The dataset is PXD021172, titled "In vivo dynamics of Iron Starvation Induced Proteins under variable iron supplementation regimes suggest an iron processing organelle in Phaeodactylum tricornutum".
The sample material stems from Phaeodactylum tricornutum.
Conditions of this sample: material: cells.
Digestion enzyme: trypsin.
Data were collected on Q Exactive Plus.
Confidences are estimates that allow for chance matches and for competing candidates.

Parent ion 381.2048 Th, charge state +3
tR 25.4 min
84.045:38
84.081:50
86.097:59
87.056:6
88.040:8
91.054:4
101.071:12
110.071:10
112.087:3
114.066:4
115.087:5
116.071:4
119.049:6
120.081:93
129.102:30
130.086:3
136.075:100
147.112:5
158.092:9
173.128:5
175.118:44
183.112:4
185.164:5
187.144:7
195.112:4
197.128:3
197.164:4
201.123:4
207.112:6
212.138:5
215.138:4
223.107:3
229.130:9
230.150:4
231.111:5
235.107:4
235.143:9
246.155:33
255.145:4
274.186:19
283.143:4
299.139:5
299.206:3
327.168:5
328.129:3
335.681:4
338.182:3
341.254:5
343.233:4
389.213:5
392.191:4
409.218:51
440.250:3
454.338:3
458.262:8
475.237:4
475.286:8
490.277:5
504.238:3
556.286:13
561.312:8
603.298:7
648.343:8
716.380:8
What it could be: {"KTLDQFYAR": "confident, 99%"}
PTMs: none; Theoretical neutral mass: 1140.5928 Da; Error: -0.2 ppm; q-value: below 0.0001; Protein match: Vacuolar proton pump subunit B (PHATRDRAFT_24978, B7FQQ8); Residues: 483-491; Order taken from the database: K1-T2
Ions assigned:
136.075 → imm Y
120.081 → imm F
86.097 → imm L/I
409.218 → y3
84.081 → imm K-NH3
175.118 → y1
84.045 → imm Q-NH3
246.155 → y2
556.286 → y4
101.071 → imm Q
229.130 → y2-NH3
158.092 → y1-NH3
88.040 → imm D
458.262 → b4
187.144 → internal TL-CO
207.112 → internal YA-CO
212.138 → b2-H2O
215.138 → internal TL
475.237 → b8-H2O²⁺
235.107 → internal YA
230.150 → b2
392.191 → y3-NH3
343.233 → b3
112.087 → imm R-NH3
440.250 → b4-H2O
197.128 → internal TL-H2O
Probably mixed in: KLVLNADDVR (3+), giving y2 274.186, b3 341.254, y3 389.213, b4 454.338, y4 504.238